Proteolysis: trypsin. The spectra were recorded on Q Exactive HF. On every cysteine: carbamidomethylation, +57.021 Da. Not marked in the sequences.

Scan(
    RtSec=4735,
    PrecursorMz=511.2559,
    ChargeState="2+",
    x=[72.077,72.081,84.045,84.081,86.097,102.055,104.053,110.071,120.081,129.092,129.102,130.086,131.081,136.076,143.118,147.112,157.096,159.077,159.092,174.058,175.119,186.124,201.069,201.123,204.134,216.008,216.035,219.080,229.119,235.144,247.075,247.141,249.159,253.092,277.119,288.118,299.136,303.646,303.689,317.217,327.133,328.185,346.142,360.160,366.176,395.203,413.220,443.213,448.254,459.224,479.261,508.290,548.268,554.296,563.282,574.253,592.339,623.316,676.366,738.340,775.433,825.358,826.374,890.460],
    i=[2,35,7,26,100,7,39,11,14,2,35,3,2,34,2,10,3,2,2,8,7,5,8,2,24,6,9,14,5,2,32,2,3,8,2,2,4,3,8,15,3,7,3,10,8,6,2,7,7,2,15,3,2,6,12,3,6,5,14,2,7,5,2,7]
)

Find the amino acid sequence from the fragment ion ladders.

The precursor at m/z 511.2559, charge 2+, has a neutral mass of 1020.497 Da.

Series: y; read from: C-terminus; start: water plus a proton (19.018):
y1 147.112: +128.094 = K
y2 204.134: +57.022 = G
y3 317.217: +113.083 = L/I
y4 448.254: +131.037 = M
y5 563.282: +115.028 = D
y6 676.366: +113.084 = L/I
y7 775.433: +99.067 = V
y8 890.460: +115.027 = D
From the last y ion to the intact peptide (MH+): 131.04 = M

Reading from the N-terminal end, the b series starts at a proton (1.007):
b2 247.075: +246.068 = a gap that could be D + M
b3 346.142: +99.067 = V
b4 459.224: +113.082 = L/I
b5 574.253: +115.029 = D

The peptide comes out as MDVIDMIGK, calculated mass 1020.498 Da. Note that the steps do not separate L from I.

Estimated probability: 99%
Assigned peaks: 147.112 (y(1)) | 204.134 (y(2)) | 317.217 (y(3)) | 448.254 (y(4)) | 563.282 (y(5)) | 676.366 (y(6)) | 775.433 (y(7)) | 890.460 (y(8)) | 247.075 (b(2)) | 346.142 (b(3)) | 459.224 (b(4)) | 574.253 (b(5)) | 129.102 (y(1)-H2O) | 130.086 (y(1)-NH3) | 186.124 (y(2)-H2O) | 219.080 (a(2)) | 201.123 (internal-ID-CO) | 229.119 (internal-ID) | 328.185 (internal-DVI) | 360.160 (internal-IDM) | 443.213 (internal-DVID) | 72.081 (immonium V) | 84.081 (immonium K-NH3) | 86.097 (immonium L/I) | 104.053 (immonium M)
Likely also present: HDILILSDDIYGR, 3+, precursor 510.60. Ions: 175.119 (y(1)) | 253.092 (b(2)) | 366.176 (b(3)) | 395.203 (y(3)) | 479.261 (b(4)) | 592.339 (b(5)) | 623.316 (y(5)) | 738.340 (y(6))